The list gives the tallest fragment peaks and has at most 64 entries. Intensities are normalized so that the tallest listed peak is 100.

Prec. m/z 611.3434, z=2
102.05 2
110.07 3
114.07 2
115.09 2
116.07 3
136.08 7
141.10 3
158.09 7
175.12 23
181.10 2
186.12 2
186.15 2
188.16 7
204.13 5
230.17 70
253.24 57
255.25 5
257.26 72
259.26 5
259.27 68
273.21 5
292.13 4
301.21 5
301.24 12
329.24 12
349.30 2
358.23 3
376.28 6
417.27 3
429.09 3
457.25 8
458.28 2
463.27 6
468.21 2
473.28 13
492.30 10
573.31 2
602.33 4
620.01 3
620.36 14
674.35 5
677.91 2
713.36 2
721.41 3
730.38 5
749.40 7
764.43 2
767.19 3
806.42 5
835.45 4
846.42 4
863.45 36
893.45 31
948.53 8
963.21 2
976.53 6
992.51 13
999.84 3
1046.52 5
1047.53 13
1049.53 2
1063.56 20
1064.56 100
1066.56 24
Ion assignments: imm(E) (102.05), imm(Y) (136.08), y1-NH3 (158.09), y1 (175.12), tag ion (230.17), a1 (301.24), b1 (329.24), y5 (473.28), b2 (492.30), y6 (602.33), b3 (620.36), y7-NH3 (713.36), a4 (721.41), y7 (730.38), b4 (749.40), b5 (806.42), a6 (835.45), b6-NH3 (846.42), b6 (863.45), y8 (893.45), a7 (948.53), b7 (976.53)
Top candidate: (tmt)-VYQEGGLAR (0.99)
Modified residues: a TMT 6/10/11-plex tag on the N-terminus; Calculated mass: 1220.6716 Da; Mass error: +0.5 ppm; Matched intensity: 37%; Cleavages seen: 8 of 8; Protein: Solute carrier family 25 (Mitochondrial dicarboxylate transporter), member 10 (MGAL_10B061948, A0A8B6BRX3); Protein's organism: Mytilus galloprovincialis; Neutral mass: 1220.672 Da; Order taken from the database: none

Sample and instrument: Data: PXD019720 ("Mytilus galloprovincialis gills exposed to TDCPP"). Organism(s): Mytilus galloprovincialis. Recorded for this sample: run type: fraction series; material: gills; mixed conditions: control, solvent control (acetone) and TDCPP 10 µg/L at 7 and 28 days; extract: high pH reversed-phase peptide fraction; fraction: fraction 3. Protease: trypsin. The data come from LTQ Orbitrap Elite.